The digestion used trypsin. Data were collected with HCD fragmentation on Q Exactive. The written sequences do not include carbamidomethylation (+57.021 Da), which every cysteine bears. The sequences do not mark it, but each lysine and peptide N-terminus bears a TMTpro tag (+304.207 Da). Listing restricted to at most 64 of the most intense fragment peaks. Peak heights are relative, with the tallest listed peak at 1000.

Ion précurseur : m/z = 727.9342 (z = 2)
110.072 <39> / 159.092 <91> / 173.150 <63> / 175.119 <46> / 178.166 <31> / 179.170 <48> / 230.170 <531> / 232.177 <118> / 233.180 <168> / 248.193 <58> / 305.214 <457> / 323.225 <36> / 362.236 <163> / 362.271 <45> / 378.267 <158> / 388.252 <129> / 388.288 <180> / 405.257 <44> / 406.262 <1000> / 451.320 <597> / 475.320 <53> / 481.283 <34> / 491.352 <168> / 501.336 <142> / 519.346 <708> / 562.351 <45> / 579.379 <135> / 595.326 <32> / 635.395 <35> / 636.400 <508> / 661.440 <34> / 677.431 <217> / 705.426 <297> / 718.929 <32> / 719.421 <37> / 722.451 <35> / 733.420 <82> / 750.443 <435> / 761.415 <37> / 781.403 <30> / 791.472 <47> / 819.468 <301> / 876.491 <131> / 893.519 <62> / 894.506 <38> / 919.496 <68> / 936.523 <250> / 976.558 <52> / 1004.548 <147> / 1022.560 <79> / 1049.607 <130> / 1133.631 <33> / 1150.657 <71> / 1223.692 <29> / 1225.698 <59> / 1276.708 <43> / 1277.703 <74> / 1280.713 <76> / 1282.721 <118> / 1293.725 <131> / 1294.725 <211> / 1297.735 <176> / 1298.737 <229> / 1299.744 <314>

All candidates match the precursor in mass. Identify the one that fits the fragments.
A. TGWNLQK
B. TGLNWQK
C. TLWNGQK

C, namely TLWNGQK. b and y ions matched: 6 for A, 6 for B and 12 for C.

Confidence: very high
Peak annotations:
W immonium	159.09
intact tag	305.21
a1+	378.27
b1+	406.26
y1+	451.32
a2+	491.35
b2-H2O+	501.34
b2+	519.35
y2-NH3+	562.35
y2+	579.38
y3+	636.40
a3+	677.43
b3+	705.43
prec-H2O++	718.93
prec-NH3++	719.42
y4-NH3+	733.42
y4+	750.44
a4+	791.47
b4+	819.47
b5+	876.49
y5-NH3+	919.50
y5+	936.52
a6+	976.56
b6+	1004.55
y6+	1049.61